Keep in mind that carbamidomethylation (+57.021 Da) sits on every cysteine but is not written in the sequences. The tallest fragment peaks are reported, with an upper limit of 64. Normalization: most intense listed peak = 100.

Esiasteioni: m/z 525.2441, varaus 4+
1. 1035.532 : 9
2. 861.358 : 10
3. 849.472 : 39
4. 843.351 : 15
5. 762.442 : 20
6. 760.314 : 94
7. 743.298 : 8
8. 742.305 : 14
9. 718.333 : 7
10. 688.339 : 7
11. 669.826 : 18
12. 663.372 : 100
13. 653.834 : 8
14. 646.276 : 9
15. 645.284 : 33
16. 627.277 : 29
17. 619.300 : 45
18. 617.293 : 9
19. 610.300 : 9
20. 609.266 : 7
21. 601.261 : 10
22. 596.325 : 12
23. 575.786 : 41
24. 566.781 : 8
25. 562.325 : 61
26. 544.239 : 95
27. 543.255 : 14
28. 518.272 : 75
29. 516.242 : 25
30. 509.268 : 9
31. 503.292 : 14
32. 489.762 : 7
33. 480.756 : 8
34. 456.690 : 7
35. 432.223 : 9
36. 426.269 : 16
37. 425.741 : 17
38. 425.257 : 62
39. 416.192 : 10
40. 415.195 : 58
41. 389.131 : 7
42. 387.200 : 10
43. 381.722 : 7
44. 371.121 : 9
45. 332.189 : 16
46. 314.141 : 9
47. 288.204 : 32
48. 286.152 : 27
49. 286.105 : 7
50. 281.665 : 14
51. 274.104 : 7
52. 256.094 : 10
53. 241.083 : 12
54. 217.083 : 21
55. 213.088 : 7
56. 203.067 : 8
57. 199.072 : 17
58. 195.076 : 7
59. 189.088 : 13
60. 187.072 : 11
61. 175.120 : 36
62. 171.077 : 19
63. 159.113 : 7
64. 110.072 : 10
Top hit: REEQ(+0.98)TDTSDGESVTHHIR - secure
Elemental formula: C83H132N28O36; Share of listed intensity explained: 81%; From protein: Guanine nucleotide-binding protein-like 1 (GNL1, P36915); Position in protein: 44-61; Protein's organism: Homo sapiens; Measured neutral mass: 2096.947 Da
Peak assignments: 110.072 -> H immonium; 171.077 -> internal TS-H2O; 175.120 -> y1; 187.072 -> internal GE; 189.088 -> internal TS; 199.072 -> internal TD-H2O; 203.067 -> internal SD; 217.083 -> internal TD; 256.094 -> internal GES-H2O; 274.104 -> internal GES; 281.665 -> y4++; 286.152 -> b2; 288.204 -> y2; 314.141 -> b5-H2O++; 332.189 -> y5++; 381.722 -> y6++; 387.200 -> a3; 389.131 -> internal SDGE; 415.195 -> b3; 480.756 -> y8-H2O++; 489.762 -> y8++; 509.268 -> y9-H2O++; 516.242 -> a4; 518.272 -> y9++; 544.239 -> b4; 562.325 -> y4; 566.781 -> y10-H2O++; 575.786 -> y10++; 610.300 -> y11-H2O++; 617.293 -> a5; 619.300 -> y11++; 627.277 -> b5-H2O; 645.284 -> b5; 663.372 -> y5; 669.826 -> y12++; 718.333 -> y13-H2O++; 742.305 -> b6-H2O; 760.314 -> b6; 762.442 -> y6; 843.351 -> b7-H2O; 849.472 -> y7; 861.358 -> b7; 1035.532 -> y9

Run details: The sample originates from Homo sapiens. The proteins underwent trypsin digestion. MS2 fragmentation method: HCD.